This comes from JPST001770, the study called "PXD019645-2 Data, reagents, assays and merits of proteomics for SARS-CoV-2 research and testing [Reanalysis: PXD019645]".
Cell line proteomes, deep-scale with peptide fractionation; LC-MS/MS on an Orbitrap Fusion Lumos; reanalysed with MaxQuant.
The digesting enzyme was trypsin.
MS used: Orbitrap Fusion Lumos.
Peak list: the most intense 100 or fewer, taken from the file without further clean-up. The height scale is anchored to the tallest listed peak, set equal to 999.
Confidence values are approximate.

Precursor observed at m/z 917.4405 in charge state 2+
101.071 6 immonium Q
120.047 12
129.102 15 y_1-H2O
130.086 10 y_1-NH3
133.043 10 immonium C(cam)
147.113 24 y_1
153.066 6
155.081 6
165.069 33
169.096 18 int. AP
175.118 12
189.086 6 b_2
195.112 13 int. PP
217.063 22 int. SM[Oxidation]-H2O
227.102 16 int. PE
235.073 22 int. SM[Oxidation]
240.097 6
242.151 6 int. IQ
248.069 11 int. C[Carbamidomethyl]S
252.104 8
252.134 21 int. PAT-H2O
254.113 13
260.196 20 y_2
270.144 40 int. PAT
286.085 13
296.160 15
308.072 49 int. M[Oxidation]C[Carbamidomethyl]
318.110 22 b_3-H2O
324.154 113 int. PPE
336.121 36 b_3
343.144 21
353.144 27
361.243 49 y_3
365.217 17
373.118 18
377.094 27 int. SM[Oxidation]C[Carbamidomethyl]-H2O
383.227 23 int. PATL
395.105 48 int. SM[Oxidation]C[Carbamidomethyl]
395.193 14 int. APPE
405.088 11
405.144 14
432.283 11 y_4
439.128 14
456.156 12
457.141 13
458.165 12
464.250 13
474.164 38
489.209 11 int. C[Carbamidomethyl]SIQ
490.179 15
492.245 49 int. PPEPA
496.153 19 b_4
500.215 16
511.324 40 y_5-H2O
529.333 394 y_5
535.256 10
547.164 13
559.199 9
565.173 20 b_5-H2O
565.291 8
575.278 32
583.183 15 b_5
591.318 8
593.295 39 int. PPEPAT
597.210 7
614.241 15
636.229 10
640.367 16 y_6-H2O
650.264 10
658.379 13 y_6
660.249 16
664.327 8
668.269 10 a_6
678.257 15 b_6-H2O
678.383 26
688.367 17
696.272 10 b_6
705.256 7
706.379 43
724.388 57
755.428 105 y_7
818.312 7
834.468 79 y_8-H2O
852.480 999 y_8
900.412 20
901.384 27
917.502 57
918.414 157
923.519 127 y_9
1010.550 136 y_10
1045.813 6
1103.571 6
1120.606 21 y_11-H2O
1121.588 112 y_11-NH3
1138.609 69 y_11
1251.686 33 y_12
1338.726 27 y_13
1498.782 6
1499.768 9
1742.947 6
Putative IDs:
  TSM[Oxidation]C[Carbamidomethyl]SIQSAPPEPATLK - 99%
Modifications: oxidation on M3 and carbamidomethylation on C4
Chemical formula: C76H128N20O28S2
Monoisotopic mass: 1832.8648 Da
Mass error: +0.9 ppm
Bonds covered: 15 of 16
Neutral mass: 1832.866 Da